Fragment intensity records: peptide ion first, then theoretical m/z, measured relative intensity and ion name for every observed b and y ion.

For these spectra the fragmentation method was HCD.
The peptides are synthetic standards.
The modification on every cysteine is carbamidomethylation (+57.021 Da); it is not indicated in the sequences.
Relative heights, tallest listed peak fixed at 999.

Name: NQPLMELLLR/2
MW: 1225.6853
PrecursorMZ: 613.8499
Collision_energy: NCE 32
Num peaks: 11
175.119 41 y1
243.109 245 b2
288.203 25 y2
340.162 20 b3
401.287 31 y3
492.799 178 y8^2
514.371 59 y4
643.414 91 y5
774.454 198 y6
887.538 93 y7
984.591 999 y8

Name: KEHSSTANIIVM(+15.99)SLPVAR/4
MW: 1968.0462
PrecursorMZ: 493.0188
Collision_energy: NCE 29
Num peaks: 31
175.119 89 y1
221.642 116 y4^2
246.156 23 y2
258.145 7 b2
278.184 8 y5^2
285.138 7 b5^2
345.224 35 y3
361.193 23 b10^3
371.180 24 b7^2
394.216 30 b11^3
395.204 21 b3
395.218 21 y7^2
428.201 138 b8^2
442.277 999 y4
443.227 32 b12^3
444.752 11 y8^2
472.238 27 b13^3
484.743 386 b9^2
541.285 244 b10^2
542.284 29 b15^3
555.361 27 y5
590.820 205 b11^2
642.393 105 y6
664.337 99 b12^2
707.853 55 b13^2
789.429 50 y7
855.396 51 b8
888.497 32 y8
968.480 60 b9
1081.564 40 b10
1180.632 16 b11

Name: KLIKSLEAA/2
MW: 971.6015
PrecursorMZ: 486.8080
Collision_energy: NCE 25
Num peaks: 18
161.092 666 y2
242.186 243 b2
285.702 9 b5^2
290.135 89 y3
342.244 17 b6^2
355.270 474 b3
403.219 22 y4
406.766 259 b7^2
442.284 999 b8^2
483.365 162 b4
490.251 54 y5
570.397 38 b5
618.346 308 y6
683.481 151 b6
731.430 951 y7
812.524 672 b7
844.514 881 y8
883.561 149 b8

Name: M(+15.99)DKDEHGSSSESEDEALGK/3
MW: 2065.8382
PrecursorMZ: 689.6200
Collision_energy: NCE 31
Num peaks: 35
147.113 528 y1
204.134 999 y2
263.070 155 b2
317.218 475 y3
386.650 378 b6^2
388.255 346 y4
391.165 63 b3
415.161 526 b7^2
458.677 483 b8^2
502.193 222 b9^2
506.192 344 b4
517.298 334 y5
545.709 122 b10^2
610.230 383 b11^2
632.325 311 y6
635.234 144 b5
648.284 335 y13^2
653.746 161 b12^2
718.268 125 b13^2
761.368 200 y7
772.293 255 b6
775.781 350 b14^2
781.334 199 y15^2
838.848 200 y16^2
840.302 470 b15^2
848.400 839 y8
875.821 473 b16^2
902.895 148 y17^2
932.363 168 b17^2
960.409 114 y18^2
977.442 315 y9
1064.474 388 y10
1151.506 289 y11
1238.538 187 y12
1295.560 274 y13

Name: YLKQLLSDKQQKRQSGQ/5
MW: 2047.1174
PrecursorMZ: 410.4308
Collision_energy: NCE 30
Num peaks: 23
147.076 730 y1
204.098 41 y2
267.158 78 b4^2
277.155 329 b2
291.130 41 y3
323.700 90 b5^2
405.250 292 b3
416.225 53 y7^2
430.557 247 y11^3
449.254 51 b11^3
468.251 178 y12^3
533.308 999 b4
544.302 420 y9^2
575.290 118 y5
591.331 103 y15^3
601.815 209 y10^2
645.331 768 y11^2
646.392 548 b5
701.873 224 y12^2
703.385 132 y6
758.416 129 y13^2
831.443 77 y7
959.502 63 y8

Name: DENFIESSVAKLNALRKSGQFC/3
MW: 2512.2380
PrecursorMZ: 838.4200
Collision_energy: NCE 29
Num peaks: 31
179.048 97 y1
245.077 216 b2
326.117 69 y2
359.120 397 b3
498.258 8 y8^2
506.188 304 b4
511.197 12 y4
533.777 10 y9^2
590.798 12 y10^2
598.229 15 y5
619.272 52 b5
647.340 25 y11^2
711.388 40 y12^2
726.324 19 y6
746.906 98 y13^2
748.315 21 b6
796.440 78 y14^2
839.956 143 y15^2
882.425 30 y7
883.473 403 y16^2
947.994 999 y17^2
995.509 45 y8
1004.536 694 y18^2
1066.546 18 y9
1078.070 226 y19^2
1094.572 31 b20^2
1135.092 124 y20^2
1168.106 33 b21^2
1180.589 30 y10
1293.673 34 y11
1492.805 16 y13

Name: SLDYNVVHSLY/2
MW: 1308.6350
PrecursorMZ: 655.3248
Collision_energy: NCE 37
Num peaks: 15
182.081 327 y1
201.123 999 b2
295.165 40 y2
316.150 617 b3
382.197 31 y3
519.256 741 y4
593.257 48 b5
618.325 141 y5
692.325 59 b6
717.393 25 y6
831.436 71 y7
928.452 54 b8
994.499 34 y8
1015.484 37 b9
1109.526 57 y9

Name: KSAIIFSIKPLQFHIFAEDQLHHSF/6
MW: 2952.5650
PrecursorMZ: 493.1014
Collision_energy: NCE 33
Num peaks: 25
166.086 477 y1
216.134 61 b2
253.118 120 y2
264.122 35 y4^2
287.171 133 b3
320.664 24 y5^2
384.693 22 y6^2
390.177 267 y3
400.255 999 b4
400.257 999 b11^3
442.206 25 y7^2
513.340 325 b5
527.236 204 y4
542.246 43 y9^2
615.781 96 y10^2
640.320 64 y5
655.992 163 y16^3
672.323 38 y11^2
698.690 31 y17^3
740.852 31 y12^2
765.395 32 y19^3
934.958 30 y15^2
983.484 46 y16^2
1012.448 23 y8
1230.554 46 y10

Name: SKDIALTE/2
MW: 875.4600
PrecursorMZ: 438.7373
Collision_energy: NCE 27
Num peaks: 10
148.060 791 y1
216.134 115 b2
249.108 999 y2
331.161 147 b3
362.192 32 y3
365.211 67 b7^2
444.245 166 b4
515.282 323 b5
628.366 375 b6
729.414 91 b7

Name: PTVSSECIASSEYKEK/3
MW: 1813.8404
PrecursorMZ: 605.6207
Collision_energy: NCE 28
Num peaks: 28
147.113 161 y1
199.108 394 b2
276.155 76 y2
298.176 97 b3
385.208 56 b4
392.198 303 y6^2
404.250 92 y3
435.714 275 y7^2
471.232 335 y8^2
472.240 49 b5
527.774 50 y9^2
567.314 144 y4
601.283 276 b6
607.790 139 y10^2
672.311 95 y11^2
696.356 141 y5
715.827 238 y12^2
759.343 693 y13^2
761.313 578 b7
783.388 355 y6
808.877 999 y14^2
834.875 40 b15^2
859.401 741 y15^2
870.420 918 y7
874.398 183 b8
941.457 899 y8
945.435 67 b9
1054.542 115 y9